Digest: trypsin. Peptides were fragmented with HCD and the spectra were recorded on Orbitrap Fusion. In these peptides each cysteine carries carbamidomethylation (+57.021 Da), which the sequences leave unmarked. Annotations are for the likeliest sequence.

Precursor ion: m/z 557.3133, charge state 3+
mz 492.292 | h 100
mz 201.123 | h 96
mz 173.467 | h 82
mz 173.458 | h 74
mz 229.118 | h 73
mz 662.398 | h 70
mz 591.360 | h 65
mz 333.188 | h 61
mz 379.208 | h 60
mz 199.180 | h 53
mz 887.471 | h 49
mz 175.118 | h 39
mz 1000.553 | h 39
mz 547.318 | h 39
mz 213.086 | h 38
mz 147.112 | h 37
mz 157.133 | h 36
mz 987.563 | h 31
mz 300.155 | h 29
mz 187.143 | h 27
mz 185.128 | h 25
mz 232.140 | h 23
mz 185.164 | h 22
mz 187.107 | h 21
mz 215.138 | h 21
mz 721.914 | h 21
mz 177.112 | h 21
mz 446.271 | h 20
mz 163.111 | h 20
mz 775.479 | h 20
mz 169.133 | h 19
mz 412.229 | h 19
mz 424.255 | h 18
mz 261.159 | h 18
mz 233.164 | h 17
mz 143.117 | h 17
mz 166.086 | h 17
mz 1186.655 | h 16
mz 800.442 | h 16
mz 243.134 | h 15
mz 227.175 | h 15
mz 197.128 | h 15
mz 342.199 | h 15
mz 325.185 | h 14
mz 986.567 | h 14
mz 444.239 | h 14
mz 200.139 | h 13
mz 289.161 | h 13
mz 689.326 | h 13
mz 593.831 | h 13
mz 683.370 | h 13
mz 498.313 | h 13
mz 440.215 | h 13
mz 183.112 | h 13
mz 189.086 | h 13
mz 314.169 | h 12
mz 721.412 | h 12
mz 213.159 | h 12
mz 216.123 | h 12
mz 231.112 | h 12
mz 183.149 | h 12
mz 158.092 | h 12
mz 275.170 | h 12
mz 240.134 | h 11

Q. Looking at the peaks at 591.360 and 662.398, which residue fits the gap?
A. The gap amounts to 71.038; the matching residue is alanine (A) at residue mass 71.037.

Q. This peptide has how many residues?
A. A total of 15 residues.

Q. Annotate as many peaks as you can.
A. {"y1": 175.118, "y2": 232.140, "y3": 379.208, "y4": 492.292, "y5": 591.360, "y6": 662.398, "y7": 775.479, "y9": 987.563, "b2": 227.175, "b3": 342.199, "b6": 683.370, "y1-NH3": 158.092, "a2": 199.180, "int(DLA)": 300.155, "int(NPDL)": 440.215}

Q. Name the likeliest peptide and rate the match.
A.
  LIDVQNPDLAVIFGR (secure)